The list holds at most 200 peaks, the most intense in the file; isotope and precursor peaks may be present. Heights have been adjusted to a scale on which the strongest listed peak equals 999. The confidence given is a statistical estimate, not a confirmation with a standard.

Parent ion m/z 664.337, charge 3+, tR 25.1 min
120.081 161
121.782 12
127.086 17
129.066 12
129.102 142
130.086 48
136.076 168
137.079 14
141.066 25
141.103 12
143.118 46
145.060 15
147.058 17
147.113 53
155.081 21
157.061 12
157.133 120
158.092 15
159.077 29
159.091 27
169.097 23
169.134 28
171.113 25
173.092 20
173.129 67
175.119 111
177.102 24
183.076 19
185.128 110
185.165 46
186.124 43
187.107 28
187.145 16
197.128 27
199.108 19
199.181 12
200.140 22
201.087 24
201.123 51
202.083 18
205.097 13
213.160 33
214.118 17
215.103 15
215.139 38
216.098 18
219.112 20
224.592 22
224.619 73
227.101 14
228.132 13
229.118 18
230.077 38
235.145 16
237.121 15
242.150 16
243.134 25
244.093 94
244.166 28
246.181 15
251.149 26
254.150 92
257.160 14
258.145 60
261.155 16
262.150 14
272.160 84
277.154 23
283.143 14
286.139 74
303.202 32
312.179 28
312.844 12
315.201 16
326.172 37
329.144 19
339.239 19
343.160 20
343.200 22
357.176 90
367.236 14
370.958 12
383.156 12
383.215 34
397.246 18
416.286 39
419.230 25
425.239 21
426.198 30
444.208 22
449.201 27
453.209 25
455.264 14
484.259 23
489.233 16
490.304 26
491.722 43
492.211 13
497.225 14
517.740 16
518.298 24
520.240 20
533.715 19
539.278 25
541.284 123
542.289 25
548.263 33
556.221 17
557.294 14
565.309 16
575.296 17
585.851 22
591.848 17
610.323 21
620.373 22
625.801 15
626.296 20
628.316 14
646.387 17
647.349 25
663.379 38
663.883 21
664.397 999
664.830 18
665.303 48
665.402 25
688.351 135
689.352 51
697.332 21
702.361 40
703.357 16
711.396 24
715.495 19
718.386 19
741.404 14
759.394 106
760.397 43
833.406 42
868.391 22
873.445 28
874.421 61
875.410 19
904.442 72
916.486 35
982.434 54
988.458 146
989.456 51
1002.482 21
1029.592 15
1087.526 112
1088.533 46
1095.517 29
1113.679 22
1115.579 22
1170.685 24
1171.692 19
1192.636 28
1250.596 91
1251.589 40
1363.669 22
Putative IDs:
#1 LASLAD[Carbamidomethyl]LYVNDAFGTAHR, 0.65
#2 other, 0.35
Assigned peaks:
y1 +R: 175.119
y2 +H: 312.179
y3 +A: 383.215
y4 +T: 484.259
y5 +G: 541.284
y6 +F: 688.351
y7 +A: 759.394
y8 +D: 874.421
y9 +N: 988.458
y10 +V: 1087.526
y11 +Y: 1250.596
y11^2: 625.801
y12 +L: 1363.669
b2 +LA: 185.128
b3 +S: 272.160
b7: 741.404
y1-NH3: 158.092
b3-H2O: 254.150
b4-H2O: 367.236
b6-H2O: 610.323
a2: 157.133
a3: 244.166
internal VND: 329.144
internal LAD[Carbamidomethyl]: 357.176
internal SLAD[Carbamidomethyl]: 444.208
internal D[Carbamidomethyl]LY: 449.201
internal YVND: 492.211
internal AD[Carbamidomethyl]LY: 520.240
F immonium: 120.081
Y immonium: 136.076
Y immonium 13C: 137.079
y5 13C: 542.289
y6 13C: 689.352
y7 13C: 760.397
y9 13C: 989.456
y10 13C: 1088.533
y11 13C: 1251.589

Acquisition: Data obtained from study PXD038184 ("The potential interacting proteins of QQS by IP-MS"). The sample was obtained from Arabidopsis thaliana. Sample conditions: material: anthers; time: flower stage 12-15; extract: immunoprecipitate. The protease here was trypsin. The spectra come from LTQ, and fragmentation was by HCD.